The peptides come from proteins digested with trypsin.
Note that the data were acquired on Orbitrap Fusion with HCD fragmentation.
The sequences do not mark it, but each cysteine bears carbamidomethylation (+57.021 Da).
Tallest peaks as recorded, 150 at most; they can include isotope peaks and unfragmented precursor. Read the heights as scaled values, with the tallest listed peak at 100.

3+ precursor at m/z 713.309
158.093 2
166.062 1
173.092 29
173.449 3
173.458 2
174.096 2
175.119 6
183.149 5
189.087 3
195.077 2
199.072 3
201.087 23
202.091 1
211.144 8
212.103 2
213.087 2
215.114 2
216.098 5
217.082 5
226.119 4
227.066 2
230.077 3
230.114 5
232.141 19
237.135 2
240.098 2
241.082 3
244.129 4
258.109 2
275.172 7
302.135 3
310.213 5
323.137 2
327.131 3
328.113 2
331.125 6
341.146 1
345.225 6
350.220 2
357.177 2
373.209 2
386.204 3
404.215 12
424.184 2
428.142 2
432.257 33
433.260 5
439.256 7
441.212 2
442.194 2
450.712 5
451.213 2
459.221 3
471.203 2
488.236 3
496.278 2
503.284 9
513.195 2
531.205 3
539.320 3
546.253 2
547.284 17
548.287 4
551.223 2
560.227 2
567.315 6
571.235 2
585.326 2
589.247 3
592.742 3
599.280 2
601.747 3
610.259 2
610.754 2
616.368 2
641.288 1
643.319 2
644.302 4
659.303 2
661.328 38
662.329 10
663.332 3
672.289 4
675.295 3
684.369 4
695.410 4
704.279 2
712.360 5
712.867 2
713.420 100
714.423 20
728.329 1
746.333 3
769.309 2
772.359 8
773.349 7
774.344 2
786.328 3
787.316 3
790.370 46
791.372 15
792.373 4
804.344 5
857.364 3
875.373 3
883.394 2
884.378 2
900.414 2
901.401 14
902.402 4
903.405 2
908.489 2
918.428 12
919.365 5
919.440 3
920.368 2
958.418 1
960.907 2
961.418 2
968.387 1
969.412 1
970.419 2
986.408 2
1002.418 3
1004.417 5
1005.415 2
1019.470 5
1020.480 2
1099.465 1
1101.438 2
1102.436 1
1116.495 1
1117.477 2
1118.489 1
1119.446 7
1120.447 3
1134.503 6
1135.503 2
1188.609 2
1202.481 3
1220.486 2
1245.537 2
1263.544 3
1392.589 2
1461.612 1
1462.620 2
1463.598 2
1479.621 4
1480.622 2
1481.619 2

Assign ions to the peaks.
175.119	y1
232.141	y2
345.225	y3
432.257	y4
547.284	y5
661.328	y6
790.370	y7
918.428	y8
1019.470	y9
1134.503	y10
1263.544	y11
1392.589	y12
1479.621	y13
969.412	y17 2+
201.087	b2
302.135	b3
531.205	b5
659.303	b6
746.333	b7
875.373	b8
1004.417	b9
1119.446	b10
560.227	b10 2+
1220.486	b11
158.093	y1-NH3
215.114	y2-NH3
643.319	y6-H2O
644.302	y6-NH3
772.359	y7-H2O
773.349	y7-NH3
900.414	y8-H2O
901.401	y8-NH3
450.712	y8-H2O 2+
1116.495	y10-H2O
1117.477	y10-NH3
1245.537	y11-H2O
1461.612	y13-H2O
960.907	y17-NH3 2+
513.195	b5-H2O
641.288	b6-H2O
728.329	b7-H2O
857.364	b8-H2O
986.408	b9-H2O
1101.438	b10-H2O
551.223	b10-H2O 2+
1202.481	b11-H2O
601.747	b11-H2O 2+
787.316	b14-H2O 2+
173.092	a2
189.087	internal-SE-CO
199.072	internal-SE-H2O
212.103	internal-TQ-H2O
216.098	internal-TN
217.082	internal-SE
230.077	internal-ND
230.114	internal-TQ
240.098	internal-QE-H2O
244.129	internal-DK
258.109	internal-QE
331.125	internal-TND
459.221	internal-TNDK
174.096	a2 iso1
202.091	b2 iso1
433.260	y4 iso1
451.213	y8-H2O 2+ iso1
548.287	y5 iso1
662.329	y6 iso1
663.332	y6 iso2
791.372	y7 iso1
792.373	y7 iso2
902.402	y8-NH3 iso1
903.405	y8-NH3 iso2
1005.415	b9 iso1
1020.480	y9 iso1
1102.436	b10-H2O iso1
1118.489	y10-NH3 iso1
1120.447	b10 iso1
1135.503	y10 iso1
1462.620	y13-H2O iso1
1480.622	y13 iso1
1481.619	y13 iso2

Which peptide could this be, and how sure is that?
AETNDKSEEDTQENDSIGR
How sure: very high, 99%

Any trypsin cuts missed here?
Total missed: 1 (after K6).

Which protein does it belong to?
Phosphoenolpyruvate-dependent sugar phosphotransferase system, EIIA 2 (fruA, D5RB98), residues 275 to 293.